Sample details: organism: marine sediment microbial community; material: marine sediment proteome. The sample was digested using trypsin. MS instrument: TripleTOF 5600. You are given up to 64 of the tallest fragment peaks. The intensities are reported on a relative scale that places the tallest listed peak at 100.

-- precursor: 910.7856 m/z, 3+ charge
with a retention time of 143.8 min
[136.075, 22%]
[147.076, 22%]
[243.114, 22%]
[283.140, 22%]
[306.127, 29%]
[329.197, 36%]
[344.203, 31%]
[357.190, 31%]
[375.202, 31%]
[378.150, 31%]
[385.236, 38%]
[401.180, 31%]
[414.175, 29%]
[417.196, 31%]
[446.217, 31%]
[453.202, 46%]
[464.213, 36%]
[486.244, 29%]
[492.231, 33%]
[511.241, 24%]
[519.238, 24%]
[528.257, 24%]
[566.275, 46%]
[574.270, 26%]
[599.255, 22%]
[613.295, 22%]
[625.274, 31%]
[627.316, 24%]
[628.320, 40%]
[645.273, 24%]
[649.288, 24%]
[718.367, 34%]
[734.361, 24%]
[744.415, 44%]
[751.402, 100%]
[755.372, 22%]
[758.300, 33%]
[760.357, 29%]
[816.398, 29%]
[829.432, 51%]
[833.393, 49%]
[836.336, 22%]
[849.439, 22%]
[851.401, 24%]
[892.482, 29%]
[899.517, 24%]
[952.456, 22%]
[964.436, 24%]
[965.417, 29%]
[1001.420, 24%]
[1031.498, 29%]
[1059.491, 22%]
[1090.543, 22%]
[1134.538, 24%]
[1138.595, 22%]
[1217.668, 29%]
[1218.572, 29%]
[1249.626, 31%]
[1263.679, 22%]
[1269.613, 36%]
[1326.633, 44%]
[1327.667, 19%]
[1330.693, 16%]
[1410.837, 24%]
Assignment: HAMIAAGVPTVPGSDGPLPEDEETALR [about even, 60%]
Precursor neutral mass: 2729.335 Da
Labelled peaks: y7++ (417.196) | y6 (718.367) | b8 (751.402) | y7 (833.393) | y20-NH3++ (1031.498) | y9 (1059.491) | y11 (1269.613) | y12 (1326.633)